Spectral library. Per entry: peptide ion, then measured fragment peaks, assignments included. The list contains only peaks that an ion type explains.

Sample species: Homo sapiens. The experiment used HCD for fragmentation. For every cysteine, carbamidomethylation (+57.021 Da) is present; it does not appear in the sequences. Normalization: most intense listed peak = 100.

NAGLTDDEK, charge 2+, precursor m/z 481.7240
129.102 = 6 <y1-H2O>; 143.118 = 3 <int. GL-CO>;
147.112 = 5 <y1>; 158.092 = 71 <a2>;
169.061 = 5 <b2-NH3>; 171.112 = 3 <int. GL>;
186.087 = 50 <b2>; 243.108 = 17 <b3>;
258.145 = 23 <y2-H2O>; 276.155 = 29 <y2>;
332.107 = 4 <int. TDD>; 391.182 = 15 <y3>;
488.200 = 4 <y4-H2O>; 506.210 = 13 <y4>;
589.249 = 7 <y5-H2O>; 607.256 = 55 <y5>;
720.340 = 23 <y6>; 759.348 = 4 <y7-H2O>;
777.360 = 100 <y7>; 848.392 = 14 <y8>
Confidence: very strong

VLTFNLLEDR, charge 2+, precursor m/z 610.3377
86.097 = 97 <imm. L/I>; 87.056 = 2 <imm. N>;
120.081 = 26 <imm. F>; 158.092 = 2 <y1-NH3>;
175.119 = 37 <y1>; 185.165 = 100 <a2>;
187.143 = 4 <int. LT-CO>; 199.179 = 3 <int. LL-CO>;
213.160 = 52 <b2>; 215.139 = 11 <int. LT>;
221.128 = 26 <int. TF-CO>; 227.174 = 2 <int. LL>;
249.123 = 12 <int. TF>; 262.118 = 4 <int. FN>;
290.144 = 17 <y2>; 296.197 = 10 <b3-H2O>;
314.207 = 13 <b3>; 363.167 = 7 <int. TFN>;
419.190 = 17 <y3>; 532.273 = 31 <y4>;
551.796 = 3 <y9-H2O^2>; 601.328 = 4 <precursor-H2O^2>;
601.830 = 7 <precursor-NH3^2>; 645.354 = 23 <y5>;
742.368 = 3 <y6-NH3>; 759.397 = 42 <y6>;
906.468 = 37 <y7>; 989.498 = 4 <y8-H2O>;
1007.515 = 76 <y8>; 1102.600 = 2 <y9-H2O>;
1120.588 = 10 <y9>
Confidence: very strong

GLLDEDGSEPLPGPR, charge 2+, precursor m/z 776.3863
143.118 = 28 <a2>; 171.113 = 40 <b2>;
175.120 = 9 <y1>; 201.124 = 10 <int. LD-CO>;
217.081 = 5 <int. SE>; 229.118 = 22 <int. LD>;
284.198 = 9 <b3>; 302.100 = 6 <int. EDG>;
329.190 = 8 <y3>; 358.158 = 5 <int. LDE>;
399.226 = 7 <b4>; 409.215 = 6 <y4-NH3>;
426.246 = 75 <y4>; 539.333 = 7 <y5>;
636.382 = 100 <y6>; 765.423 = 22 <y7>;
852.453 = 8 <y8>; 898.389 = 10 <b9-H2O>;
909.480 = 53 <y9>; 1024.507 = 67 <y10>;
1153.544 = 36 <y11>; 1268.570 = 60 <y12>;
1381.668 = 9 <y13>
Confidence: very strong

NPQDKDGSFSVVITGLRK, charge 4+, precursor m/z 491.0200
120.081 = 100 <imm. F>; 129.102 = 31 <y1-H2O>;
130.086 = 4 <y1-NH3>; 147.113 = 7 <y1>;
159.113 = 15 <int. SV-CO>; 171.149 = 7 <int. VV-CO>;
184.108 = 5 <a2>; 185.165 = 14 <int. VI-CO>;
187.107 = 12 <int. SV>; 187.143 = 3 <int. IT-CO>;
195.076 = 8 <b2-NH3>; 199.144 = 5 <int. VV>;
207.112 = 9 <int. SF-CO>; 212.102 = 5 <b2>;
213.159 = 4 <int. VI>; 215.138 = 3 <int. IT>;
217.096 = 4 <int. SF-H2O>; 226.119 = 6 <int. PQ>;
235.107 = 4 <int. SF>; 237.162 = 3 <y4^2>;
278.680 = 3 <y5-H2O^2>; 286.176 = 7 <int. SVV>;
287.686 = 18 <y5^2>; 341.144 = 4 <b6-NH3^2>;
344.229 = 13 <y6^2>; 384.756 = 3 <y7-H2O^2>;
393.763 = 17 <y7^2>; 416.297 = 7 <y3>;
428.263 = 4 <int. TGLR>; 443.298 = 7 <y8^2>;
456.291 = 3 <y4-NH3>; 473.319 = 42 <y4>;
486.813 = 18 <y9^2>; 529.731 = 7 <b10-H2O^2>;
538.736 = 6 <b10^2>; 556.355 = 4 <y5-H2O>;
557.339 = 5 <y5-NH3>; 560.349 = 9 <y10^2>;
574.366 = 98 <y5>; 579.263 = 4 <b11-H2O^2>;
616.336 = 3 <y17^3>; 669.436 = 3 <y6-H2O>;
687.450 = 52 <y6>; 786.518 = 19 <y7>;
1058.452 = 3 <b10-H2O>; 1175.534 = 3 <b11>
Confidence: strong

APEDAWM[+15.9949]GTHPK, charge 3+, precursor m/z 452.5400
110.072 = 17 <imm. H>; 129.102 = 13 <y1-H2O>;
130.086 = 5 <y1-NH3>; 141.102 = 25 <a2>;
147.113 = 10 <y1>; 159.078 = 2 <int. GT>;
159.092 = 37 <imm. W>; 169.097 = 16 <b2>;
199.108 = 15 <int. PE-CO>; 226.155 = 13 <y2-H2O>;
227.068 = 3 <int. ED-H2O>; 227.103 = 15 <int. PE>;
235.119 = 8 <int. HP>; 244.166 = 67 <y2>;
245.076 = 7 <int. ED>; 258.124 = 2 <int. AW>;
270.149 = 4 <y5^2>; 278.125 = 7 <int. GTH-H2O>;
296.136 = 23 <int. GTH>; 311.669 = 11 <y6-CH4SO^2>;
316.115 = 4 <int. EDA>; 342.130 = 32 <int. PED>;
343.669 = 7 <y6^2>; 363.215 = 3 <y3-H2O>;
373.152 = 4 <int. DAW>; 381.225 = 14 <y3>;
413.167 = 28 <b4>; 428.862 = 24 <y11^3>;
436.711 = 6 <y7^2>; 443.171 = 6 <int. M[+15.9949]GTH>;
456.206 = 8 <a5>; 472.230 = 4 <y8^2>;
482.272 = 7 <y4>; 484.203 = 17 <b5>;
497.743 = 6 <y9-CH4SO^2>; 521.286 = 11 <y5-H2O>;
529.740 = 5 <y9^2>; 539.294 = 100 <y5>;
562.265 = 7 <y10-CH4SO^2>; 585.257 = 5 <y10-H2O^2>;
594.264 = 6 <y10^2>; 599.247 = 17 <int. PEDAW>;
610.788 = 9 <y11-CH4SO^2>; 622.330 = 26 <y6-CH4SO>;
642.786 = 14 <y11^2>; 643.291 = 15 <y11^2 13C>;
668.321 = 5 <y6-H2O>; 686.330 = 35 <y6>;
808.410 = 4 <y7-CH4SO>; 872.410 = 6 <y7>;
879.448 = 2 <y8-CH4SO>; 943.446 = 6 <y8>;
994.475 = 4 <y9-CH4SO>; 1058.467 = 3 <y9>
Confidence: very strong